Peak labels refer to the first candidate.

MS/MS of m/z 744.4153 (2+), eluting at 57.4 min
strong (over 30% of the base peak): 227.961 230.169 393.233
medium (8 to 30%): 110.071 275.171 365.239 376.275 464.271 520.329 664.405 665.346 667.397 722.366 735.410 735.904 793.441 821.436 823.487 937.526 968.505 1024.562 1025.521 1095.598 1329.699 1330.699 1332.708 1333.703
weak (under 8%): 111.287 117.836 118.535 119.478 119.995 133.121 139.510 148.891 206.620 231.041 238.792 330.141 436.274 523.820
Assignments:
376.275,y1
520.329,y3
667.397,y4
823.487,y6
937.526,y7
1024.562,y8
1095.598,y9
393.233,b1
464.271,b2
665.346,b4
722.366,b5
821.436,b6
968.505,b7
1025.521,b8
365.239,a1
436.274,a2
793.441,a6
735.410,precursor-H2O 2+
735.904,precursor-NH3 2+
330.141,internal-ASNG
230.169,whole tag
Putative peptide: (+229.16)-YASNGVFGSK(+229.16)
Confidence: 99%
Molecular formula: C62[13C]8H108N14[15N]2O19 | Calculated monoisotopic mass: 1486.8186 Da | Precursor error: -1.7 ppm | Matched intensity: 62% | Bonds covered: 9 of 9 | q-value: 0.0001 | Protein match: Nuclear protein localization protein 4 homolog (Npl4, Q9VBP9) | Measured neutral mass: 1486.816 Da

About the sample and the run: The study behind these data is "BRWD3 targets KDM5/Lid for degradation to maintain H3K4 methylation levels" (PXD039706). This one is from Drosophila melanogaster. Experimental condition: material: embryos; time: 18-24 h after egg laying; extract: anti-HA immunoprecipitation; mixed conditions: BRWD3-HA IP and Oregon-R control IP, 3 replicates each. Cleavage enzyme: trypsin. Which instrument and fragmentation? Orbitrap Fusion and HCD.